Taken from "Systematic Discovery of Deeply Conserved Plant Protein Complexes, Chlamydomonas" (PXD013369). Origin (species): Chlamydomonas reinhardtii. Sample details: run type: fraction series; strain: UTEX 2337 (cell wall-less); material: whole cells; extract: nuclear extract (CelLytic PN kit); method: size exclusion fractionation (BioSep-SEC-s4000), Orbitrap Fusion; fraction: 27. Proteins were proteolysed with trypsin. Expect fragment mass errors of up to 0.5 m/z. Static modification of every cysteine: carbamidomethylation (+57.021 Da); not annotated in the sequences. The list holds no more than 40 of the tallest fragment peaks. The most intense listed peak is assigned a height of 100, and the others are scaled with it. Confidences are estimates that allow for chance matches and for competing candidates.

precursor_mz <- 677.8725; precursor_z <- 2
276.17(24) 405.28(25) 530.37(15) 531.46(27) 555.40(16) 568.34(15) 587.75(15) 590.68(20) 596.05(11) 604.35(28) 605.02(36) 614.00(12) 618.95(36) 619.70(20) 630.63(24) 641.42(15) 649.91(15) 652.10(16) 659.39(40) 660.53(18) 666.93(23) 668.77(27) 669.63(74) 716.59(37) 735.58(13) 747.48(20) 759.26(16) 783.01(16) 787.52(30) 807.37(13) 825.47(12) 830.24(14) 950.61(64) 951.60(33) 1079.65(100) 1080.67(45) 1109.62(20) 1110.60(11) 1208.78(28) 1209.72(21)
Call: FKEYKENGLVK
Confidence: very high
Monoisotopic mass: 1353.7293 Da
Precursor error: +0.9 ppm
Protein match: amidophosphoribosyltransferase (CHLRE_05g234638v5, A0A2K3DSL4)
Observed mass: 1353.730 Da
Order not fixed by the main ion series: N7-L9
Peak assignments:
276.17(24)(b2) 405.28(25)(b3) 530.37(15)(y5) 531.46(27)(y9-H2O++) 555.40(16)(b9++) 568.34(15)(b4) 587.75(15)(none) 590.68(20)(none) 596.05(11)(none) 604.35(28)(y10++) 605.02(36)(none) 614.00(12)(none) 618.95(36)(none) 619.70(20)(none) 630.63(24)(none) 641.42(15)(y6-H2O) 649.91(15)(none) 652.10(16)(none) 659.39(40)(y6) 660.53(18)(y6 isotope) 666.93(23)(none) 668.77(27)(precursor-H2O++) 669.63(74)(none) 716.59(37)(none) 735.58(13)(none) 747.48(20)(none) 759.26(16)(none) 783.01(16)(none) 787.52(30)(y7) 807.37(13)(b6-H2O) 825.47(12)(b6) 830.24(14)(none) 950.61(64)(y8) 951.60(33)(y8 isotope) 1079.65(100)(y9) 1080.67(45)(y9 isotope) 1109.62(20)(b9) 1110.60(11)(b9 isotope) 1208.78(28)(b10) 1209.72(21)(b10 isotope)